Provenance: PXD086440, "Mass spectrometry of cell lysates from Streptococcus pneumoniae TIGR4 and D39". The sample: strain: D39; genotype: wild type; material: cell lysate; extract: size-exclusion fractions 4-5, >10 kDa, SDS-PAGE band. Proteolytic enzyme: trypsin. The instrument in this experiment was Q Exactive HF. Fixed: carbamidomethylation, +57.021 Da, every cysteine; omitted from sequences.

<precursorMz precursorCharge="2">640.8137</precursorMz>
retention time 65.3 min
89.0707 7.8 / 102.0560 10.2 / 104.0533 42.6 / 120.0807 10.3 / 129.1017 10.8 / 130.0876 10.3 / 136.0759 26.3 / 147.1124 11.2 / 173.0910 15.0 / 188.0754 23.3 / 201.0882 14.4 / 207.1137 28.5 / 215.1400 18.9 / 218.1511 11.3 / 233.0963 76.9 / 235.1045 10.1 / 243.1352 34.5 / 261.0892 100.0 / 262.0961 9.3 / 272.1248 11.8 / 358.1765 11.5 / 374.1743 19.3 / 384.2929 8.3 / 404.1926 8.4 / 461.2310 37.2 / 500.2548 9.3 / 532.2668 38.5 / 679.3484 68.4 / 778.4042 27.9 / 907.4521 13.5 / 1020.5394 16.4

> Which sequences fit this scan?
MELEVFAGQEK, high, 99%

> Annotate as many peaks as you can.
147.1124  y1
461.2310  y4
532.2668  y5
679.3484  y6
778.4042  y7
907.4521  y8
1020.5394  y9
261.0892  b2
374.1743  b3
129.1017  y1-H2O
130.0876  y1-NH3
233.0963  a2
215.1400  int(EL-CO)
243.1352  int(EL)
404.1926  int(FAGQ)
102.0560  E immonium
104.0533  M immonium
120.0807  F immonium

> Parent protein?
Probable DNA-directed RNA polymerase subunit delta (rpoE, Q04LZ9, Streptococcus pneumoniae), residues 1 to 11.

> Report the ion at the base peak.
It is b2 at m/z 261.0892: the first 2 residues (ME), charge 1+.

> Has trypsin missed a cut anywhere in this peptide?
The peptide contains none.

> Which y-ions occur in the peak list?
y1, y4, y5, y6, y7, y8 and y9.